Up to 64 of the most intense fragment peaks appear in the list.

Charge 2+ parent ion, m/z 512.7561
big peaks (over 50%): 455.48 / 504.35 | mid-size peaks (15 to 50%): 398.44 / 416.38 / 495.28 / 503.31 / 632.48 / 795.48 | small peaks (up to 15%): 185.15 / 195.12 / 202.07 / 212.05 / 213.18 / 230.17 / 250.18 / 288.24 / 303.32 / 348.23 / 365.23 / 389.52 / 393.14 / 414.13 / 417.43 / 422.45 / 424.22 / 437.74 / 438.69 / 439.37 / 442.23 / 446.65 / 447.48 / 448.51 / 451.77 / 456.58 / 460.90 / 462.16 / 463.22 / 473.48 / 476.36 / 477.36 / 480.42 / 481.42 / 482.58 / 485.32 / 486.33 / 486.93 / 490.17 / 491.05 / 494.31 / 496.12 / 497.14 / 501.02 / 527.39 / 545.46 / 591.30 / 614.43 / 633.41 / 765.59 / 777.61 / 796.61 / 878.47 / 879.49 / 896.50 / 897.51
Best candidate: DNYSELRK
Confidence in the match: almost certain, 99%
Elemental formula: C43H69N13O16 | Calculated monoisotopic mass: 1023.4985 Da | Explained intensity: 57% | Bond coverage: 7 of 7 | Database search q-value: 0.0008 | Source protein: thioredoxin-dependent peroxiredoxin (bcp, A0A0N7IAH4) | Protein positions: 53-60 | Precursor neutral mass: 1023.498 Da | Residues the ladder does not order: none
Explained peaks:
mz,ion
202.07,a2
212.05,b2-H2O
230.17,b2
303.32,y2
365.23,a3
393.14,b3
398.44,y6++ or y3-H2O
416.38,y3
417.43,y3 iso1
455.48,y7++
462.16,b4-H2O
503.31,p-H2O++
527.39,y4-H2O
545.46,y4
591.30,b5-H2O
614.43,y5-H2O
632.48,y5
633.41,y5 iso1
795.48,y6
796.61,y6 iso1
878.47,b7
879.49,b7 iso1

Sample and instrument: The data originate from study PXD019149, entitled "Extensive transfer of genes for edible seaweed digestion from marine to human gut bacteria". Sample from Bacteroides thetaiotaomicron. Recorded for this sample: strain: 3731. The proteins underwent trypsin digestion. Recorded with CID fragmentation (instrument: LTQ Orbitrap Classic). The fragment scans are low resolution (about ±0.5 m/z).